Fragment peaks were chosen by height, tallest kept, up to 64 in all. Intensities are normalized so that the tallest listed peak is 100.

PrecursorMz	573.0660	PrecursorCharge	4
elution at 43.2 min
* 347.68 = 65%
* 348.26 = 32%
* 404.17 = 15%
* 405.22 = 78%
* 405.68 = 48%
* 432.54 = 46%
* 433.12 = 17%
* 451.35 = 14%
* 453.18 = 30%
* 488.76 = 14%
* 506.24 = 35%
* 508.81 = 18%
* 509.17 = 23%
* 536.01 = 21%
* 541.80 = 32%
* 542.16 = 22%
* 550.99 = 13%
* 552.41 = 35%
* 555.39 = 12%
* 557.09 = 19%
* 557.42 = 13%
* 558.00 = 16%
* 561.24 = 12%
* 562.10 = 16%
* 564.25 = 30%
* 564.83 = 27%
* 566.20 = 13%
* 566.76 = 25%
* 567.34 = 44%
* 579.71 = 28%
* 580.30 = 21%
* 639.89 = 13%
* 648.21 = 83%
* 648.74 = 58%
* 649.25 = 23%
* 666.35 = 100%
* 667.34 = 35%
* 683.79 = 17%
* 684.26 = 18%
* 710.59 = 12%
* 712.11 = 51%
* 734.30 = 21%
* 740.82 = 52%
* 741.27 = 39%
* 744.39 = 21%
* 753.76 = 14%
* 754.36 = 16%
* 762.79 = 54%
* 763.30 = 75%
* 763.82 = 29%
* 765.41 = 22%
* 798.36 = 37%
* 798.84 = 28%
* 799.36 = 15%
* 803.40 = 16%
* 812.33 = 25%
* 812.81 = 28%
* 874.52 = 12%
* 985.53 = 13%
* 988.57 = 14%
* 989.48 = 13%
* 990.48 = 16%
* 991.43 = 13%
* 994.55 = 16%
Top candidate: (+304.21)-VYVVGTAHFSDDSK(+304.21)R
Confidence: secure, 99%
Chemical formula: C90[13C]14H163N23[15N]4O30; Theoretical neutral mass: 2288.2410 Da; Error: -2.7 ppm; Explained intensity: 30%; Backbone bonds with an ion: 9 of 14; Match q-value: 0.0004; Precursor neutral mass: 2288.235 Da; Residues the ladder does not order: H8-D11, S13-R15
Peak annotations:
666.35 b3
648.21 y8²⁺
763.30 y11²⁺
740.82 b11²⁺
567.34 b2
798.36 b12²⁺
667.34 b3 isotope
812.81 y12²⁺
765.41 b4
734.30 y10²⁺
684.26 y9²⁺
994.55 b7
404.17 b1

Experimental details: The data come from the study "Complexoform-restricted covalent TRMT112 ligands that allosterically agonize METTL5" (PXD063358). This sample is of Homo sapiens origin. Experimental condition: strain: Ramos; material: cells; extract: streptavidin enrichment of probe-labelled proteins (protein-directed ABPP); method: TMT multiplex, MS3, Orbitrap; multiplexed conditions: DMSO or competitors FWG-1A, FWG-1B, FWG-2A, FWG-2B (50 µM, 3 h) followed by alkyne probes FWG-3A, FWG-3B, FWG-4A, FWG-4B (10 µM, 1 h); fraction: 10. The sample was digested using trypsin. Precursors were fragmented using CID. Low-resolution MS/MS; allow 0.5 m/z on fragment masses.